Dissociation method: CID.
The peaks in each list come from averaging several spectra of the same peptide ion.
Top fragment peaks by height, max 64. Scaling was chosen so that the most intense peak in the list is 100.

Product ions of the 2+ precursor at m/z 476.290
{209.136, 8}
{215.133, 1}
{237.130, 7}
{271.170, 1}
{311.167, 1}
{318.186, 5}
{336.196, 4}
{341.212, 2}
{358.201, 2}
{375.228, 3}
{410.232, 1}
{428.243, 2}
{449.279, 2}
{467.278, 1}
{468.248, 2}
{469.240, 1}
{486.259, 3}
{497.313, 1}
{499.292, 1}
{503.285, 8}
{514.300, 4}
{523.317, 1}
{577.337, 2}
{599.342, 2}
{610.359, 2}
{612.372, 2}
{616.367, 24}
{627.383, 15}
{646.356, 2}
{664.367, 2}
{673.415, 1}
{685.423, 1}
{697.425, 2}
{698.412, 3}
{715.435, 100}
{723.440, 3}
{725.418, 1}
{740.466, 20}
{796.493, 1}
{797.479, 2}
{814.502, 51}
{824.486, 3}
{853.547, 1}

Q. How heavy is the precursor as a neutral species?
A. Result 950.565 Da; calc: (m/z − 1.00728) × 2.

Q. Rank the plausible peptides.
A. HVVLQSIR
Conf.: 99%
Also possible: nothing close

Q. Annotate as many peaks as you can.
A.
  375.228 y3 +SIR
  503.285 y4 +Q
  616.367 y5 +L
  715.435 y6 +V
  814.502 y7 +V
  237.130 b2 +HV
  336.196 b3 +V
  449.279 b4 +L
  577.337 b5 +Q
  664.367 b6 +S
  271.170 y2-NH3
  358.201 y3-NH3
  486.259 y4-NH3
  599.342 y5-NH3
  697.425 y6-H2O
  698.412 y6-NH3
  796.493 y7-H2O
  797.479 y7-NH3
  318.186 b3-H2O
  646.356 b6-H2O
  209.136 a2
  467.278 p-H2O 2+
  341.212 int. VLQ
  428.243 int. VLQS

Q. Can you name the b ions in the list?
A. b2, b3, b4, b5 and b6.

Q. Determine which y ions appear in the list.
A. y3, y4, y5, y6 and y7.

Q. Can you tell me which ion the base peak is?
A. The ion at m/z 715.435 is y6, corresponding to the last 6 residues (VLQSIR), charge 1+.

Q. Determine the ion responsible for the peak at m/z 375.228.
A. What appears at m/z 375.228 is y3, namely the last 3 residues (SIR), charge 1+.